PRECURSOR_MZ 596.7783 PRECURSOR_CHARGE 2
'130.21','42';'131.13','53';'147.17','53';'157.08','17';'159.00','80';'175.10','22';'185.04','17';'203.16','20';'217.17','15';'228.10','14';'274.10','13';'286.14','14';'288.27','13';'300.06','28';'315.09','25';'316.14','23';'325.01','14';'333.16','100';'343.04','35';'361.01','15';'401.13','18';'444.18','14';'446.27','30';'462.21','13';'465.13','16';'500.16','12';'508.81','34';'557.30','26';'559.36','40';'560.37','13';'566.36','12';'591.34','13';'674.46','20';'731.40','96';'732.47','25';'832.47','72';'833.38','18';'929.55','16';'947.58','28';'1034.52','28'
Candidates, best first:
1. (carb)-DSDTGDLLWK (90%)
Chemical formula: C51H77N13O20
Intensity explained: 61%
Backbone bonds with an ion: 9 of 9
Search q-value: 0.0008
Observed mass: 1191.542 Da
Stretches of unproven order: none
Matched peaks: {"333.16": "y2", "731.40": "y6", "832.47": "y7", "131.13": "a1", "147.17": "y1", "559.36": "y4", "343.04": "b3-H2O", "446.27": "y3", "1034.52": "y9", "947.58": "y8", "315.09": "y2-H2O", "732.47": "y6 13C", "674.46": "y5", "833.38": "y7 13C", "929.55": "y8-H2O", "361.01": "b3", "228.10": "b2-H2O", "444.18": "b4-H2O", "560.37": "y4 13C", "462.21": "b4"}

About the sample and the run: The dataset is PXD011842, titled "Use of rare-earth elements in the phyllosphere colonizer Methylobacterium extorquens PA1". Species sampled: Methylorubrum extorquens PA1. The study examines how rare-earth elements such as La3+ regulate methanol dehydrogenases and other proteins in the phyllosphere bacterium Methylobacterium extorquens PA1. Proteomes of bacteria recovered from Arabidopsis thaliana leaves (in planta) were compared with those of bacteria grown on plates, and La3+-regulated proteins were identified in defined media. Experimental condition: strain: PA1; material: bacterial cells; setting: in planta (Arabidopsis thaliana phyllosphere). The peptides result from digestion with trypsin. MS instrument: Orbitrap Fusion | fragmentation: HCD. Fragment m/z values are accurate only to about 0.5.